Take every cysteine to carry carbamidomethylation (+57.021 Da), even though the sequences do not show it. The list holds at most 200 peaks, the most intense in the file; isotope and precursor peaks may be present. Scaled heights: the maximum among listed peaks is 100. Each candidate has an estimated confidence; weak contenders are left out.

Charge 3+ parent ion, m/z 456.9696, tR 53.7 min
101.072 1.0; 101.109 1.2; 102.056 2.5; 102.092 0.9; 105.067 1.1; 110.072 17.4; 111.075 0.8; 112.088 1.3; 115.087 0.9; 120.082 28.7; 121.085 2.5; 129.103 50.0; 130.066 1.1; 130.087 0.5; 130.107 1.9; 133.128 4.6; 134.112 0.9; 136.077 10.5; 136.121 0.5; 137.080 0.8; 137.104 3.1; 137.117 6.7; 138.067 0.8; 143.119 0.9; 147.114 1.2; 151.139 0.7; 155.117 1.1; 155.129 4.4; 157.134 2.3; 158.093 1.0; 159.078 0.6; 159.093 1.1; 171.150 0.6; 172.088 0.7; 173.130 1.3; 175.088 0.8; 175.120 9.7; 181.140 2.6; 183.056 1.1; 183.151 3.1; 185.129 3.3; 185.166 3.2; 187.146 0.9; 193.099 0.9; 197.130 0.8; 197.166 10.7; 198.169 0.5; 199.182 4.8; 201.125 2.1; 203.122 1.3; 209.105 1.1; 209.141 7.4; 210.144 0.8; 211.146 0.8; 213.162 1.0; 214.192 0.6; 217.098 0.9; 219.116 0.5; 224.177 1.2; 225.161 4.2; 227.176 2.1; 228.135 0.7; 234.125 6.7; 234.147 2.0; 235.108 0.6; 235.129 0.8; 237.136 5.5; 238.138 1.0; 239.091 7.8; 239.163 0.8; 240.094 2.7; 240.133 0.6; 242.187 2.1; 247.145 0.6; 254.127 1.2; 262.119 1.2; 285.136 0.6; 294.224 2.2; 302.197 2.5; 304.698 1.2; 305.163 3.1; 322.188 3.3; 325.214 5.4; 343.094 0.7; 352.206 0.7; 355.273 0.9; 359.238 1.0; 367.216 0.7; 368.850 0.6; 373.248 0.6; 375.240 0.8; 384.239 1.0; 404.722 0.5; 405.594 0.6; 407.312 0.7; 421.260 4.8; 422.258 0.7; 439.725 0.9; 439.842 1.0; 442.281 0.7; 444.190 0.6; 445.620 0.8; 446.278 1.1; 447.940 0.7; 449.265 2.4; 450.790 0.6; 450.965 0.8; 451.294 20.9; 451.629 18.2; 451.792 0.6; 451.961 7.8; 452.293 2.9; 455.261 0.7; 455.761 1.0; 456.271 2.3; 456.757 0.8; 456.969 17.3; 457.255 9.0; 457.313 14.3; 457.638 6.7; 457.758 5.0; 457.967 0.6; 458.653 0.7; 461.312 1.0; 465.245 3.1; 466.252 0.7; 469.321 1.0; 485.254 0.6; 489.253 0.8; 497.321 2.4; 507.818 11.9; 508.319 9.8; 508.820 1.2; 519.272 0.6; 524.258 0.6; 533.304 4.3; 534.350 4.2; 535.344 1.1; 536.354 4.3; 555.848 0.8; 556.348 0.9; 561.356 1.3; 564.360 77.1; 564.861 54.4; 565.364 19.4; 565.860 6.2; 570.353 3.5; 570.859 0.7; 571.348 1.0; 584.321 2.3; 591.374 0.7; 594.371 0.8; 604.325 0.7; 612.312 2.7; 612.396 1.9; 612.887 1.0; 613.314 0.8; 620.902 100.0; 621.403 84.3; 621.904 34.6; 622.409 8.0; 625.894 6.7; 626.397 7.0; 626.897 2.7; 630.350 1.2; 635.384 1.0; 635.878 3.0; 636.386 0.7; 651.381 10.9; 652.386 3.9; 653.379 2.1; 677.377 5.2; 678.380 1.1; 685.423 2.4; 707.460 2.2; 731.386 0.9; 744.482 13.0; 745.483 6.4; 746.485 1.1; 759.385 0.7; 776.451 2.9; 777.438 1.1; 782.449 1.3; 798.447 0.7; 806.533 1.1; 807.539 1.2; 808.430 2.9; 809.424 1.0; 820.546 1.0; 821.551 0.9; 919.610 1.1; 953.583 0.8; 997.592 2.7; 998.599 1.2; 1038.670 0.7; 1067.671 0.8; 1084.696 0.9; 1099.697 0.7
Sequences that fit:
1. KLINRPIIVFR, 99%
Modifications: none
Molecular formula: C65H113N19O13
Error: +7.6 ppm
Share of listed intensity explained: 61%
Backbone bonds with an ion: 8 of 10
Protein: Fascin (FSCN1, Q16658)
Protein's organism: Homo sapiens
Observed mass: 1367.887 Da
Residues the ladder does not order: P6-I8
Fragment ions:
ion	m/z
y1 +R	175.120
y2 +F	322.188
y3 +V	421.260
y6 +PII	744.482
y8++ +NR	507.818
y9++ +I	564.360
y10++ +L	620.902
b2 +KL	242.187
b3 +I	355.273
b4 +N	469.321
y1-NH3	158.093
y2-NH3	305.163
y7-NH3++	442.281
y8-NH3	997.592
y9-NH3++	555.848
y10-NH3++	612.396
b2-H2O	224.177
b2-NH3	225.161
b5-NH3++	304.698
a1	101.109
a2	214.192
p-H2O+++	450.965
p-NH3+++	451.294
p+++	456.969
internal PI-CO	183.151
internal IV-CO	185.166
internal LI-CO	199.182
internal PI	211.146
internal IV	213.162
internal LI	227.176
internal IN	228.135
internal VF	247.145
internal INR	384.239
internal LINR	497.321
immonium R-NH3	112.088
immonium F	120.082
immonium F isotope	121.085
p-NH3+++ isotope	451.629
p-NH3+++ 2nd isotope	451.961
p-NH3+++ 3rd isotope	452.293
y8++ isotope	508.319
y8++ 2nd isotope	508.820
y9-NH3++ isotope	556.348
y9++ isotope	564.861
y9++ 2nd isotope	565.364
y10++ isotope	621.403
y10++ 2nd isotope	621.904
y10++ 3rd isotope	622.409
y6 isotope	745.483
y6 2nd isotope	746.485
y8-NH3 isotope	998.599

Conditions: The sample comes from Homo sapiens. Recorded for this sample: extract: whole proteome; method: triplex SILAC (light/medium/heavy), basic reversed-phase fractionation, Q Exactive; silac mix: light DMSO, medium lenalidomide 1 uM, heavy lenalidomide 10 uM; fraction: 24. Fragmented by HCD.